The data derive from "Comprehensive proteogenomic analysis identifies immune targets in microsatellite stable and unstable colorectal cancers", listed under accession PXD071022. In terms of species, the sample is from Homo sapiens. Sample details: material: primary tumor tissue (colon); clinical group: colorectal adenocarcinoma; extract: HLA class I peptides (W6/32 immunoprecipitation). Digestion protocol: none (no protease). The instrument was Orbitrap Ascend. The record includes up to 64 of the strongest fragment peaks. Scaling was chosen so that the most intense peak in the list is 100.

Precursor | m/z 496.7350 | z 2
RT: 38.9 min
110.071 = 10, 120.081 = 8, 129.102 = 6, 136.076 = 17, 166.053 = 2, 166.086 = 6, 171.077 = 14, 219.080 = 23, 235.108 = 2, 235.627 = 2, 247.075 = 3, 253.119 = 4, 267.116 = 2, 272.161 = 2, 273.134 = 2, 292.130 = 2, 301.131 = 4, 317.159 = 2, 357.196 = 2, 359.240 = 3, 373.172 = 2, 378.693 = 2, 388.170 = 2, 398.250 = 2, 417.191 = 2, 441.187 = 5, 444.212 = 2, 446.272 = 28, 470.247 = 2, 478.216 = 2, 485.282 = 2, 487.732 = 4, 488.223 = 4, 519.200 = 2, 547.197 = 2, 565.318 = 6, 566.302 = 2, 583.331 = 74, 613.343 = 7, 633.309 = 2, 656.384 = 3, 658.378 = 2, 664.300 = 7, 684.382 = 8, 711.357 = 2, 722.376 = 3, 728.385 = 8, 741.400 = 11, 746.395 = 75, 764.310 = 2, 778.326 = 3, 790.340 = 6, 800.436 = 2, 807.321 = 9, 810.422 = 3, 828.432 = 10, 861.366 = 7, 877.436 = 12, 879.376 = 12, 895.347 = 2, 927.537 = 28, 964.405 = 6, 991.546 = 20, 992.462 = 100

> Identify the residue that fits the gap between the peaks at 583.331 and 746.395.
Between the peaks lies a gap of 163.064, matching tyrosine (Y), for which the residue mass is 163.063.

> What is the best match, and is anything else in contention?
DMYHSRAL - 0.99

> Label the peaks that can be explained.
110.071 (imm(H)) | 136.076 (imm(Y)) | 219.080 (a2) | 247.075 (b2) | 273.134 (internal YH-CO) | 301.131 (internal YH) | 359.240 (y3) | 446.272 (y4) | 487.732 (precursor-H2O++) | 488.223 (precursor-NH3++) | 519.200 (a4) | 547.197 (b4) | 565.318 (y5-H2O) | 566.302 (y5-NH3) | 583.331 (y5) | 728.385 (y6-H2O) | 746.395 (y6) | 861.366 (b7) | 877.436 (y7) | 992.462 (precursor)
Apparently also in the isolation window: RQLSQAGSF/2 at m/z 497.26, with 166.086 (y1) | 253.119 (y2) | 398.250 (b3) | 485.282 (b4) | 613.343 (b5) | 684.382 (b6) | 741.400 (b7) | 828.432 (b8)